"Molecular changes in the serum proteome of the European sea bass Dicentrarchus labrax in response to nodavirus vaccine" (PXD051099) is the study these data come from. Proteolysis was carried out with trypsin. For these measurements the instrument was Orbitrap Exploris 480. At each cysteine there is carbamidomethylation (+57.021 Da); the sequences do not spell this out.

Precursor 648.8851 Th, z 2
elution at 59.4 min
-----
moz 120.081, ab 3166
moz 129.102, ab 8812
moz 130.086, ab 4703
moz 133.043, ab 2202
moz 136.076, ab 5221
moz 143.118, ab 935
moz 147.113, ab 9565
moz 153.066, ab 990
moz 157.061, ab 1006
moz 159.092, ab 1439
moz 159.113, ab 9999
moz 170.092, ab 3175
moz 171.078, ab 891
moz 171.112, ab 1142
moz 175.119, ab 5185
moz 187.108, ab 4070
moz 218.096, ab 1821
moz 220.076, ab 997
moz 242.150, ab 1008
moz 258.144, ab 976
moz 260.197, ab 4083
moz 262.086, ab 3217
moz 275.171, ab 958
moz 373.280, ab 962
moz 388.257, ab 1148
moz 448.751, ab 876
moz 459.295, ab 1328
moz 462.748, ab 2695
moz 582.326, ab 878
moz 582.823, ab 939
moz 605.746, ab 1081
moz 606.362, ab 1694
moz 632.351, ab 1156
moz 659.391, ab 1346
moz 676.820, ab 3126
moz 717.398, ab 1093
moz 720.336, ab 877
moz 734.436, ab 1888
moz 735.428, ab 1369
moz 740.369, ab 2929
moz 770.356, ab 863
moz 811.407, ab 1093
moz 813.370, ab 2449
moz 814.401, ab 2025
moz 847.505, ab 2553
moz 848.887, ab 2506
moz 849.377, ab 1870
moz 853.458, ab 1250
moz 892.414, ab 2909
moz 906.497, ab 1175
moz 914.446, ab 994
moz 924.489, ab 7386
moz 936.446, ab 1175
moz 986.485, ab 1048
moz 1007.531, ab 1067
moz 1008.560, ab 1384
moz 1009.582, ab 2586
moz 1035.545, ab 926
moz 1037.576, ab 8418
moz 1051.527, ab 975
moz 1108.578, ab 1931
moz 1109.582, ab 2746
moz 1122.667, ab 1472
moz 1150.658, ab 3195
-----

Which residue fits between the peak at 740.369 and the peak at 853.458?
The match is leucine or isoleucine (L/I): gap 113.089, residue mass 113.084.

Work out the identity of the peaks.
y1 at 147.113; y1-H2O at 129.102; b10 at 1037.576; b9 at 924.489; y1-NH3 at 130.086; y2 at 260.197; b11 at 1150.658; b7 at 740.369; b9++ at 462.748; a10 at 1009.582; a11 at 1122.667; b8 at 853.458; b2 at 171.112; y3 at 373.280; a2 at 143.118

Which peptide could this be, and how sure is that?
LGPNRSDIALLK - confident, 99%

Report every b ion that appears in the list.
b2, b7, b8, b9, b10 and b11.

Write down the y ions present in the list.
y1, y2 and y3.

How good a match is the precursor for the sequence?
theoretical_mz=648.8853; error=-0.4 ppm.